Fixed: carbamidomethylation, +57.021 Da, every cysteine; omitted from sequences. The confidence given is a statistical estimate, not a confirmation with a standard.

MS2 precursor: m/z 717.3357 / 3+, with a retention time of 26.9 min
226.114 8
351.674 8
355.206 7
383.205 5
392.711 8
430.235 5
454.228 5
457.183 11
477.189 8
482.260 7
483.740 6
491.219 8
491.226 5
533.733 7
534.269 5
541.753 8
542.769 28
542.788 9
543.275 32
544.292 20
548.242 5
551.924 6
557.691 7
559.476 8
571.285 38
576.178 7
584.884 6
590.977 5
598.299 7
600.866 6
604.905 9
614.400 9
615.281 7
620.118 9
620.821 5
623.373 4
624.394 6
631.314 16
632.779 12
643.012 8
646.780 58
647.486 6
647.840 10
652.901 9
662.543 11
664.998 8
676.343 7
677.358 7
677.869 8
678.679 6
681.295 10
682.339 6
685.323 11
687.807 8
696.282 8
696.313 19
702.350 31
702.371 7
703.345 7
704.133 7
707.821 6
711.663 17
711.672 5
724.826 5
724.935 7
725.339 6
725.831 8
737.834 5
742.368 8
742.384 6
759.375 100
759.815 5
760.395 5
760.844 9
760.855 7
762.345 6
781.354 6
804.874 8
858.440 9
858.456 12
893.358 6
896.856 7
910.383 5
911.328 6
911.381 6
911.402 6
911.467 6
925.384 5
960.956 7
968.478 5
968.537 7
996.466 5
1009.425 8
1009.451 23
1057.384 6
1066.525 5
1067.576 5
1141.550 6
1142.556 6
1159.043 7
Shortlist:
1. SAAS[Phospho]REDLVGPEVGASPQSGR | moderate, 65%
2. S[Phospho]AASREDLVGPEVGASPQSGR | very weak, 30%
Too few site-determining ions to place the modification firmly.
Protein match: Ras-specific guanine nucleotide-releasing factor RalGPS2 (RALGPS2, Q86X27); Location: 293-313
Ions assigned for the first candidate: y8 759.375 | b12++ 646.780 | y12++ 571.285 | y11++ iso1 543.275 | y7 702.350 | y11++ 542.769 | y5 544.292 | b13++ 696.313 | p-NH3+++ 711.663 | y6 631.314 | y7-NH3 685.323 | y9 858.440 | b13-NH3++ 687.807 | b9 1009.425 | y7++ 351.674 | b10++ 533.733 | y14++ 677.358 | y18++ 960.956 | y12 iso1 1142.556 | y12 1141.550 | b9-H3PO4 911.467 | b14++ 724.826 | y11-NH3++ 534.269 | b8 910.383 | y13++ 620.821 | int PEVGA 454.228 | y11-H2O 1066.525 | b10-H3PO4 968.478 | y19++ 996.466

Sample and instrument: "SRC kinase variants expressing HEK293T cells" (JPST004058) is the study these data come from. Material from Homo sapiens was analysed. Conditions of this sample: strain: HEK293T; material: cell lysate; extract: TiO2 phosphopeptide enrichment. Protein cleavage by trypsin.